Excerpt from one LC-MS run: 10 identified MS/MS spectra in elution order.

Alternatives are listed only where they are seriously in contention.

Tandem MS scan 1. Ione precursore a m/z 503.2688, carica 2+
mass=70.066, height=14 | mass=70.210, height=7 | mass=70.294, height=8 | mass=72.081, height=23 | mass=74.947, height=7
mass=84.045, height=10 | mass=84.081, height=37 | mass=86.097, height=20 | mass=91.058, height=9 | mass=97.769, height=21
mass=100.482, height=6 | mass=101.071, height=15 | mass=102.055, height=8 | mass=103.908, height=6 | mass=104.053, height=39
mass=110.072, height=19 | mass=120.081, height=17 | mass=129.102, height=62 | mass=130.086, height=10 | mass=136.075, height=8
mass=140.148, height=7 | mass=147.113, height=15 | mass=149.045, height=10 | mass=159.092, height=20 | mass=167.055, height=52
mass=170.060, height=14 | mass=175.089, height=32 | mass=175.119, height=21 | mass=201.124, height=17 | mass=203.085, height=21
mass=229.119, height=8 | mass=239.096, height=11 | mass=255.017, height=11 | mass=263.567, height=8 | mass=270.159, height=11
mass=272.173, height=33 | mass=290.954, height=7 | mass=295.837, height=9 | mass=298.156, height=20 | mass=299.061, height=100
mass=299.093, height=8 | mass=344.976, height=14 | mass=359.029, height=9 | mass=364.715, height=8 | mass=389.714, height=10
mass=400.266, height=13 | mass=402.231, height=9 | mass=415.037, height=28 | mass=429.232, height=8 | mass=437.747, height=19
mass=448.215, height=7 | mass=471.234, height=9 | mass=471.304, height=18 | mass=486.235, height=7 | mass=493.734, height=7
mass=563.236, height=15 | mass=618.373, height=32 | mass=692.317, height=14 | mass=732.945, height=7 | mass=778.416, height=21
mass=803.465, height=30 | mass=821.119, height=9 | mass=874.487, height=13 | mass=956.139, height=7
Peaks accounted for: y1 175.12; y2 272.17; y3 400.27; y4 471.30; y5 618.37; y7 803.47; y7 2+ 402.23; y8 874.49; y8 2+ 437.75; b2 203.09; y8-NH3 2+ 429.23; a2 175.09; imm(P) 70.07; imm(Q-NH3) 84.05; imm(K-NH3) 84.08; imm(Q) 101.07; imm(M) 104.05; imm(F) 120.08
Proposed sequence: MAGQFAKPR
Confidence: 99%
Explained intensity: 35%; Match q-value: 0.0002; Residues the ladder does not order: G3-Q4

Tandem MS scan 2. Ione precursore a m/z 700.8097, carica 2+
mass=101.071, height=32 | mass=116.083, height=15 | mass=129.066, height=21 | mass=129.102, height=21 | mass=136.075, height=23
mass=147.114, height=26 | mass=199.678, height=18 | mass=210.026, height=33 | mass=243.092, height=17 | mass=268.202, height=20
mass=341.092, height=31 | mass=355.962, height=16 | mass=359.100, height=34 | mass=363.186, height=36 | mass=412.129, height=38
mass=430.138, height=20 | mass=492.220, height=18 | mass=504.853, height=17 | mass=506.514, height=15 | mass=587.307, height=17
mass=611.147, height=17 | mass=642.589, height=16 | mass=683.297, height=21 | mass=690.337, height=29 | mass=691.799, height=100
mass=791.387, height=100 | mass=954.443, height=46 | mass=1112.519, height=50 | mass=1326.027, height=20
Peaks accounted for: y1 147.11; y3 363.19; y7 690.34; y8 791.39; y9 954.44; y11 1112.52; y1-H2O 129.10; b3-NH3 359.10; b4-NH3 430.14; a1 101.07; p-H2O 2+ 691.80; imm(Y) 136.08
Proposed sequence: QC[+57.0215]SAYTANAASEK
Confidence: 99%
Explained intensity: 60%; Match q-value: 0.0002; Residues the ladder does not order: Q1-C2, S3-A4, A7-A10, S11-E12

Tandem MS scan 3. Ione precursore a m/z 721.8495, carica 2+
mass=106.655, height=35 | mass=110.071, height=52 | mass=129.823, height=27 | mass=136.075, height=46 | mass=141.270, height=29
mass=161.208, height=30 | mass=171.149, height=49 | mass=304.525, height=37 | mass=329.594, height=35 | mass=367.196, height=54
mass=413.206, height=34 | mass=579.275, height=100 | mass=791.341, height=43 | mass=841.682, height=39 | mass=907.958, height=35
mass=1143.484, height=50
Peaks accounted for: y3 367.20; y5 579.28; y10 1143.48; a2 171.15; imm(H) 110.07; imm(Y) 136.08
Proposed sequence: VVTHTNPDPDGYK
Confidence: 90%
Explained intensity: 51%; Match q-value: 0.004; Residues the ladder does not order: V1-T3, H4-D8, P9-D10, G11-K13

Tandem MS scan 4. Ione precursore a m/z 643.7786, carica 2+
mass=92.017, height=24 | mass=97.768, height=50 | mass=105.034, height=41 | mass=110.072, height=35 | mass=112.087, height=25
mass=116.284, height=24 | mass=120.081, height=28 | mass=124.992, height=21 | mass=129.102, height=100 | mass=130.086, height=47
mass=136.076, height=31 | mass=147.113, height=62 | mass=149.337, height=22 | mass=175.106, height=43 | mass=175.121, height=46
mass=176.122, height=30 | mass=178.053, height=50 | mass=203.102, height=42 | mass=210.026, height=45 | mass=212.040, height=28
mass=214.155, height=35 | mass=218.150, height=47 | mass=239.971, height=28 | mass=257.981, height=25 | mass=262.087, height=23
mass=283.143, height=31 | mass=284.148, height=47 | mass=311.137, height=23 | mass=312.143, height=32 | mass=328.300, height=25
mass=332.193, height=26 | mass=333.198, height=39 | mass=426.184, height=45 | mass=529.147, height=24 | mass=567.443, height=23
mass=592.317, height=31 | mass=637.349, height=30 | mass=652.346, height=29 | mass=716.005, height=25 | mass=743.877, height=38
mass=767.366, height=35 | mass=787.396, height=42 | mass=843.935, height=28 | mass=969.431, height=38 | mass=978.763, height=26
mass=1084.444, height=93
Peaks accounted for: y1 175.12; y6 652.35; y7 767.37; y9 969.43; y10 1084.44; b2 203.10; a2 175.11; imm(R-NH3) 112.09; imm(F) 120.08
Proposed sequence: TTDSDDGFVSSR
Confidence: 90%
Explained intensity: 23%; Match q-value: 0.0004; Residues the ladder does not order: S4-D5, G7-S11

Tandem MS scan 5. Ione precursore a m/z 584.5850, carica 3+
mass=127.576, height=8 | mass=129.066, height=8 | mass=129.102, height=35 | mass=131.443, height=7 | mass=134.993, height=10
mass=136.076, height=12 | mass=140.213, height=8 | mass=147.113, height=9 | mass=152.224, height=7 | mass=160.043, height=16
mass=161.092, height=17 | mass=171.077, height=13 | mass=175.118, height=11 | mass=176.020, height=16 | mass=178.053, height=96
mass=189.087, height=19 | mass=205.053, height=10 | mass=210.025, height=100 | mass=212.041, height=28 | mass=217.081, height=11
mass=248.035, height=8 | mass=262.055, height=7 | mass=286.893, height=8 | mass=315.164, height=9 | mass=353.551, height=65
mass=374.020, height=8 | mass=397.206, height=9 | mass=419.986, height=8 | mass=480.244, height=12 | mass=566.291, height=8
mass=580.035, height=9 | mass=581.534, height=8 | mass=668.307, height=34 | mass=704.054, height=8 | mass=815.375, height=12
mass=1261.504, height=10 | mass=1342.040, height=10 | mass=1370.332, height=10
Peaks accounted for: y1 147.11; y4 480.24; y6 668.31; y7 815.38; y11 1261.50; b2 189.09; y1-H2O 129.10; y3-H2O 315.16; b2-H2O 171.08; a2 161.09
Proposed sequence: TSSSKDDESFGMFEGK
Confidence: 90%
Explained intensity: 25%; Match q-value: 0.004; Residues the ladder does not order: T1-S2, S3-K5, D6-S9, G11-M12, F13-G15

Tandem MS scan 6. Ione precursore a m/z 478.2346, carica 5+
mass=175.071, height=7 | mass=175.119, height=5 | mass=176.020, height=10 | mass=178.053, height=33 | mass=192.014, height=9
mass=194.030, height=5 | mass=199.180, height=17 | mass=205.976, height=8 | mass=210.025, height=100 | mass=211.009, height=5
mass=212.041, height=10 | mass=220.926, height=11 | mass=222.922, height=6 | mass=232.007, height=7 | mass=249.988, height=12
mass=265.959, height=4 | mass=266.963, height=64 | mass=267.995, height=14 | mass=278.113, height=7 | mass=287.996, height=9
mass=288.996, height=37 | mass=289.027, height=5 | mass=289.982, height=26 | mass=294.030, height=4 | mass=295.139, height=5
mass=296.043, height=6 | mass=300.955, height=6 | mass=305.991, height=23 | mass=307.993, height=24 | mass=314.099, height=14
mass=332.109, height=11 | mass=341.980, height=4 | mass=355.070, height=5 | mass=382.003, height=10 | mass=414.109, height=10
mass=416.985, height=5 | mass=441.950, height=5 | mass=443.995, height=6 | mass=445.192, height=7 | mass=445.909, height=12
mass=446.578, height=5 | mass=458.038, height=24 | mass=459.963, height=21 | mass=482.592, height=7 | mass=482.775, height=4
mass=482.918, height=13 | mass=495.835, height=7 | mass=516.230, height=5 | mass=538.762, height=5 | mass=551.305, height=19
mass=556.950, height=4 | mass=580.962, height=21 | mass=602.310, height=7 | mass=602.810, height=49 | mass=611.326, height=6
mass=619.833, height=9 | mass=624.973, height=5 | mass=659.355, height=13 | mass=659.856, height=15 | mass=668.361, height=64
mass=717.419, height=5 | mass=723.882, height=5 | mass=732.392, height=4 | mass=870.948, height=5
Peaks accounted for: y1 175.12; y8 2+ 482.78; y9 2+ 551.31; y10 2+ 619.83; y11 2+ 668.36; y11 3+ 445.91; y12 2+ 732.39; y15 2+ 870.95; y15 3+ 580.96; b3 332.11; b4 445.19; b5 516.23; y10-NH3 2+ 611.33; y11-H2O 2+ 659.36; y12-NH3 2+ 723.88; b3-H2O 314.10; a2 175.07; internal GGY 278.11; y11-H2O 2+ iso1 659.86
Proposed sequence: DSEIAMGGYQPHHLSHRQPAR
Confidence: 99%
Explained intensity: 26%; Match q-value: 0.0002; Residues the ladder does not order: D1-E3, G7-Y9, L14-A20

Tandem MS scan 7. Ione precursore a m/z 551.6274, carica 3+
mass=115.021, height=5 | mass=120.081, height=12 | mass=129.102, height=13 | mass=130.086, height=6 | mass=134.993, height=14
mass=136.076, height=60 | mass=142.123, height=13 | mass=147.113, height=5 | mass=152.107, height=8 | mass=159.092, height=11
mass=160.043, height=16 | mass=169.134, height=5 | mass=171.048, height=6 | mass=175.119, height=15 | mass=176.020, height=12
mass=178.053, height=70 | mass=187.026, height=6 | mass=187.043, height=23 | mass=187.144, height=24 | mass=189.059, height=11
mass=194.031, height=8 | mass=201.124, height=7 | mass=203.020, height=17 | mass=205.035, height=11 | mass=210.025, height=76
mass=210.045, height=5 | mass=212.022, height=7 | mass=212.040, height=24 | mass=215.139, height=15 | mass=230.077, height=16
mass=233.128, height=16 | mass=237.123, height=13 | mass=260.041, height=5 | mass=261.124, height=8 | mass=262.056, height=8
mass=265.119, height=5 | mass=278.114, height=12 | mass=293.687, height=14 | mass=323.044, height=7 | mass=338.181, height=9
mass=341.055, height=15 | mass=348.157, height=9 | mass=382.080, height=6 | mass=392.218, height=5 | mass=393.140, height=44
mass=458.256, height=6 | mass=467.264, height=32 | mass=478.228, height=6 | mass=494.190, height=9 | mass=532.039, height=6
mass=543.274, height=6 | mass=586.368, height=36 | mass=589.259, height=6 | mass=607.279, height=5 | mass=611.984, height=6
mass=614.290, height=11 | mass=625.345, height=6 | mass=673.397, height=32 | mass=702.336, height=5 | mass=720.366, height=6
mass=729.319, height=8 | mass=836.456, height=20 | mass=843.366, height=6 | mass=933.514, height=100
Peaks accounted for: y1 175.12; y5 586.37; y5 2+ 293.69; y6 673.40; y7 836.46; y8 933.51; y8 2+ 467.26; b2 215.14; b5 607.28; b6 720.37; y8-H2O 2+ 458.26; b5-H2O 589.26; b6-H2O 702.34; a2 187.14; internal PYS 348.16; internal YND 393.14; internal TYND 494.19; imm(Y) 136.08
Proposed sequence: LTYNDIPYSPSVKR
Confidence: 99%
Explained intensity: 44%; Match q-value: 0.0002; Residues the ladder does not order: L1-T2, Y3-D5, P10-K13
Likely interfering peptide: KRNPEWNDFEYR, charge 3, m/z 551.93; its peaks: y2 338.18; y4 614.29; b5 625.35; y5 729.32; y6 843.37

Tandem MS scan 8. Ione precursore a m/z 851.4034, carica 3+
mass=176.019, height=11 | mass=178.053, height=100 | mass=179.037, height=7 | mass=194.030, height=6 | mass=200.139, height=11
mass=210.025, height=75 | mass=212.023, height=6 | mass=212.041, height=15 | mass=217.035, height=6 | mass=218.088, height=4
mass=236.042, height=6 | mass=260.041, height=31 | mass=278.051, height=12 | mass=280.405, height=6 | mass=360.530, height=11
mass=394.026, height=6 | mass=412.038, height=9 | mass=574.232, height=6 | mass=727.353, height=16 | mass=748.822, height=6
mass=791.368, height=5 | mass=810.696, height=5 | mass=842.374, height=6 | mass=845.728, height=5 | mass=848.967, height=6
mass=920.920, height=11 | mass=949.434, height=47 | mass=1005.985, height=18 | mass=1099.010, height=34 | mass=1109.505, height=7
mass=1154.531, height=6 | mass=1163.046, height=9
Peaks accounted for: y13 2+ 727.35; y17 2+ 920.92; y18 2+ 949.43; y19 2+ 1005.99; y21 2+ 1099.01; y22 2+ 1163.05; y22-NH3 2+ 1154.53; a2 200.14; p-NH3 3+ 845.73
Proposed sequence: NLQGELGGQSDGFVSENDRSSLSR
Confidence: 90%
Explained intensity: 31%; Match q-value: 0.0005; Residues the ladder does not order: N1-L2, G4-E5, G8-D11, G12-R24

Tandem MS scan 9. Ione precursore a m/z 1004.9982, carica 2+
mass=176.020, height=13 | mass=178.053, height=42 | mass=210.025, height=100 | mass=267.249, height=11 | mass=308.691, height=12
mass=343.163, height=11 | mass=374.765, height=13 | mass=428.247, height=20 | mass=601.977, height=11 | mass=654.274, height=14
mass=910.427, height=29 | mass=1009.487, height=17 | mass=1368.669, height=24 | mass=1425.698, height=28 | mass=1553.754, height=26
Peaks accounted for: y8 910.43; y9 1009.49; y12 1368.67; y13 1425.70; y14 1553.75; b4 343.16
Proposed sequence: GLDGIQGPVYVGTGC[+57.0215]VFNR
Confidence: 90%
Explained intensity: 36%; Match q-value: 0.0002; Residues the ladder does not order: G1-G4, P8-Y10, G12-R19

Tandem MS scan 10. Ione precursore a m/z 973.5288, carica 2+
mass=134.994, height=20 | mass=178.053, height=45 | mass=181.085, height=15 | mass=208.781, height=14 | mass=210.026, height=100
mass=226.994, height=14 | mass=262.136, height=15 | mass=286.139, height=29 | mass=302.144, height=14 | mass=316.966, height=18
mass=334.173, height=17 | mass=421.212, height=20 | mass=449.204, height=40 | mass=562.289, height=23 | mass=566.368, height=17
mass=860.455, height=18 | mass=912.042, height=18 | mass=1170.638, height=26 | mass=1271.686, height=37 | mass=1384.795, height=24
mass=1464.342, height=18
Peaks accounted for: y11 1170.64; y12 1271.69; b3 286.14; b4 449.20; b5 562.29; a4 421.21
Proposed sequence: DLGYLITPTILENIGEGK
Confidence: 90%
Explained intensity: 32%; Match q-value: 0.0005; Residues the ladder does not order: D1-G3, P8-K18

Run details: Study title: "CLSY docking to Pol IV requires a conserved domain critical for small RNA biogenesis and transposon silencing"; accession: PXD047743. The origin of the sample is Arabidopsis thaliana. Flower tissue immunoprecipitation, methanol/ammonium acetate precipitation, reduction, alkylation, trypsin digestion; Easy-nanoLC-1000 coupled to Q-Exactive Plus, data-dependent acquisition, 160 min gradient. Sample details: material: flowers, immunoprecipitated. enzyme=trypsin.